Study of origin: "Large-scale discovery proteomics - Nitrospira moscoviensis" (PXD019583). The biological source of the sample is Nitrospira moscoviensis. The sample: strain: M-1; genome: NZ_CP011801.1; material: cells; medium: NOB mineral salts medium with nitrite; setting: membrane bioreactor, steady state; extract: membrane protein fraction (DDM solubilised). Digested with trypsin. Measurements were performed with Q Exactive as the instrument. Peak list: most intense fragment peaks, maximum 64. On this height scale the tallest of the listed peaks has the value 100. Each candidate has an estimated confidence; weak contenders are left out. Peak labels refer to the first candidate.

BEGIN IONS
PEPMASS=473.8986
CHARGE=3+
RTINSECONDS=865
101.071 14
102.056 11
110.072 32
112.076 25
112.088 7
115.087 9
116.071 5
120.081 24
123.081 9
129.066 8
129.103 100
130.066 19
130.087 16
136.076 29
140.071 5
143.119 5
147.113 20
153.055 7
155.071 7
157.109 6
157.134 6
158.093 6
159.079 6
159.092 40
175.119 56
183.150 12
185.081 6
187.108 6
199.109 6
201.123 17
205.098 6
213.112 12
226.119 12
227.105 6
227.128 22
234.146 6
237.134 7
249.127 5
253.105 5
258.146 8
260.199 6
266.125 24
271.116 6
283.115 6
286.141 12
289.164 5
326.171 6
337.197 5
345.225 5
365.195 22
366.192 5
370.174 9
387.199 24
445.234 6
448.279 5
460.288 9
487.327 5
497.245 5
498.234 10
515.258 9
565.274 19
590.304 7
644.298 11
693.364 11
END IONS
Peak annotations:
mz,ion
175.119,y1
159.092,imm. W
110.072,imm. H
387.199,y3
266.125,b3
365.195,b4
101.071,a2
644.298,y5
102.056,imm. E
498.234,y4-NH3
515.258,y4
370.174,y3-NH3
129.066,b2
590.304,b6
112.088,imm. R-NH3
158.093,y1-NH3
157.109,y1-H2O
497.245,y4-H2O
337.197,a4
249.127,y4-H2O^2
Best hit: AGHVPQWEQPDR (0.99)
Modifications: none | Precursor error: +3.4 ppm | Bonds covered: 8 of 11 | Protein match: Putative 2-hydroxy-6-ketonona-2,4-dienedioate hydrolase (NITMOv2_1094, A0A0K2G9B0) | Location: 272-283 | Species: Nitrospira moscoviensis | Neutral mass: 1418.674 Da